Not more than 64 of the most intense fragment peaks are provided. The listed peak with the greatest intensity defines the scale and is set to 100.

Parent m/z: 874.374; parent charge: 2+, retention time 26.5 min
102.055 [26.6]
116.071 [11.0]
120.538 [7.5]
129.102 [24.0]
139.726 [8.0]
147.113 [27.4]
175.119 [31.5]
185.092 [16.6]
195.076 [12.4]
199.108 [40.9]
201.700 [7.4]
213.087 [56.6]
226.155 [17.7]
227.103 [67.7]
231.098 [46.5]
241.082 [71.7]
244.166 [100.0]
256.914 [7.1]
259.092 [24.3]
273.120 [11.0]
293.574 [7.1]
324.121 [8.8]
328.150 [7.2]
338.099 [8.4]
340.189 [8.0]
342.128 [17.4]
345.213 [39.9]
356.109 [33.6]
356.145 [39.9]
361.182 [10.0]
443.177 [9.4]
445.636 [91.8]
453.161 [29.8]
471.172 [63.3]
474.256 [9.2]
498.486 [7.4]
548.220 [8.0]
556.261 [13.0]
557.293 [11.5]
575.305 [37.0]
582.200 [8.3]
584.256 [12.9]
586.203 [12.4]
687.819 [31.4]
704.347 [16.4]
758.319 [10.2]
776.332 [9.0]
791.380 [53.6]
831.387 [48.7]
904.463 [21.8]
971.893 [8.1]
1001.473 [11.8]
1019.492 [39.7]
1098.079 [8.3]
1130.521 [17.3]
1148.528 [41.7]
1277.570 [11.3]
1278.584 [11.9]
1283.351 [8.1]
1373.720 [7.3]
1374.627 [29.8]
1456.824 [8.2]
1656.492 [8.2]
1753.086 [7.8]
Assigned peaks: 147.113 y1 | 244.166 y2 | 345.213 y3 | 474.256 y4 | 575.305 y5 | 704.347 y6 | 791.380 y7 | 904.463 y8 | 1019.492 y9 | 1148.528 y10 | 1277.570 y11 | 1374.627 y12 | 687.819 y12²⁺ | 259.092 b2 | 471.172 b4 | 129.102 y1-H2O | 226.155 y2-H2O | 557.293 y5-H2O | 1001.473 y9-H2O | 1130.521 y10-H2O | 241.082 b2-H2O | 356.109 b3-H2O | 453.161 b4-H2O | 582.200 b5-H2O | 102.055 a1 | 231.098 a2 | 443.177 a4 | 185.092 int DP-CO | 199.108 int TP | 213.087 int DP | 227.103 int PE | 324.121 int EDP-H2O | 328.150 int ETP | 342.128 int EDP | 356.145 int PEE | 584.256 int PEEDL | 1278.584 y11 iso1
Likeliest peptide: EEDPEEDLSETETPK, 99%
Modifications: none
Chemical formula: C71H110N16O35
Intensity explained: 75%
Bond coverage: 13 of 14
Source protein: Chromodomain-helicase-DNA-binding protein 4 (CHD4, Q14839)
Residues: 36-50
Observed mass: 1746.733 Da
Order not fixed by the main ion series: none

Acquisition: The sample was taken from Homo sapiens. Experimental condition: clinical group: histologically normal; time: adult; material: adrenal gland; extract: basic reversed-phase peptide fractionation; method: basic reversed-phase fractionation, LTQ Orbitrap Velos; fraction: 14. Fragmentation | HCD.